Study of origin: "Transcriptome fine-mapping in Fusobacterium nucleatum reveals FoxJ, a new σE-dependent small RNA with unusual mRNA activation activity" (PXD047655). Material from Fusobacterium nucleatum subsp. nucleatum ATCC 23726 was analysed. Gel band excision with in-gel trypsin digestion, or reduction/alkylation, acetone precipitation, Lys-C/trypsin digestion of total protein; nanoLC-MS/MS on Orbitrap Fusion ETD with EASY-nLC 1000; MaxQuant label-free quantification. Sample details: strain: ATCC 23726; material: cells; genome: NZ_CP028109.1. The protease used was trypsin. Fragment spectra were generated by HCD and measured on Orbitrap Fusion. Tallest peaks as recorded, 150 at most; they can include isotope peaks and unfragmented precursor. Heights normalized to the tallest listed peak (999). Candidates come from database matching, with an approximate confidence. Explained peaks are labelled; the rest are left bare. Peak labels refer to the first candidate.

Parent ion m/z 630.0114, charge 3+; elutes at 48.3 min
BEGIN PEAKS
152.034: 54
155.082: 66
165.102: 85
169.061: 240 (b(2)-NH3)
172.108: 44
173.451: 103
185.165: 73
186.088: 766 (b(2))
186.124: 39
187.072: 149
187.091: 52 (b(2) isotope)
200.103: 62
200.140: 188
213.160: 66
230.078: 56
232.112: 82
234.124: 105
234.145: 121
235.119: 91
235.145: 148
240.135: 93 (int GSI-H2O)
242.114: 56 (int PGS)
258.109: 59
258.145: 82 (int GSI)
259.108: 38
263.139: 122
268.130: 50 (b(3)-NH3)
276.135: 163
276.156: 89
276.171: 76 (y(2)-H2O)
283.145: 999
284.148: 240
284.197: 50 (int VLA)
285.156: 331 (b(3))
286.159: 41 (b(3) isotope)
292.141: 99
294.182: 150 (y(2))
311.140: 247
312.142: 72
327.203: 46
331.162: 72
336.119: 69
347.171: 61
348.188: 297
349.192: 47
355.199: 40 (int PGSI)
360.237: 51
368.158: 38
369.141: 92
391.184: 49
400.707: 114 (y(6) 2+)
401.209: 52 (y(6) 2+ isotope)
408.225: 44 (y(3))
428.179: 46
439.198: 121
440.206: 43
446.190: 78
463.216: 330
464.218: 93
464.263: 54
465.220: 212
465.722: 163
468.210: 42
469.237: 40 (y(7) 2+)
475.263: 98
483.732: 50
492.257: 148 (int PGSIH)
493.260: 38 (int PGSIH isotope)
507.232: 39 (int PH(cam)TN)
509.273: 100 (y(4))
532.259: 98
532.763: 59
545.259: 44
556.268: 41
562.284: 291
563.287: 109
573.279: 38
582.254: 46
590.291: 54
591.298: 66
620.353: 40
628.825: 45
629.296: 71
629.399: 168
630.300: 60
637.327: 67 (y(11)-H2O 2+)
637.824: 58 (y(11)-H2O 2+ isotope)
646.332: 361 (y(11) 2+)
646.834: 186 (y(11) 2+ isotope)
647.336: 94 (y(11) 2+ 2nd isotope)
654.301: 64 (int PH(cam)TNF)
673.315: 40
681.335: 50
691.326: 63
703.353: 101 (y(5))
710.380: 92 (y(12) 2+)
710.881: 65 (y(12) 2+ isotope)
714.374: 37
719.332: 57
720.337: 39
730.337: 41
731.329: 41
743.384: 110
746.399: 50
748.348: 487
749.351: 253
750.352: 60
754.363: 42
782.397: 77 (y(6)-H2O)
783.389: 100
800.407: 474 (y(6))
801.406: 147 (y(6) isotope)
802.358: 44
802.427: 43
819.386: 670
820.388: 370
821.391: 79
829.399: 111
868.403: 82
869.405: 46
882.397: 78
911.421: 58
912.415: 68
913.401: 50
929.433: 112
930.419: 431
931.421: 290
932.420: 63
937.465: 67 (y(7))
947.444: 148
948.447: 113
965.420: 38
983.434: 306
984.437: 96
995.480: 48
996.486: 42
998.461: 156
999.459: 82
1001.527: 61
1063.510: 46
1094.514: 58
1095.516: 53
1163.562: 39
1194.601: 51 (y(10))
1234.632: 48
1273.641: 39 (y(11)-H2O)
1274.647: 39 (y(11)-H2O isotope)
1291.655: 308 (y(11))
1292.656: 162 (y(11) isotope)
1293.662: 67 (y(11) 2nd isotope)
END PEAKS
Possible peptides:
1. GQVLAKPGSIHPH(cam)TNFK (90%)
Modifications: carbamidomethylation on H13
Monoisotopic mass: 1887.0115 Da
Explained intensity: 29%
Cleavages seen: 11 of 16
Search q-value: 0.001
From protein: Elongation factor Tu (tuf, Q8R603)
Location: 290-306
Taxon: Fusobacterium nucleatum
Residues whose order the peaks leave open: G1-Q2, L4-A5, G8-I10, F16-K17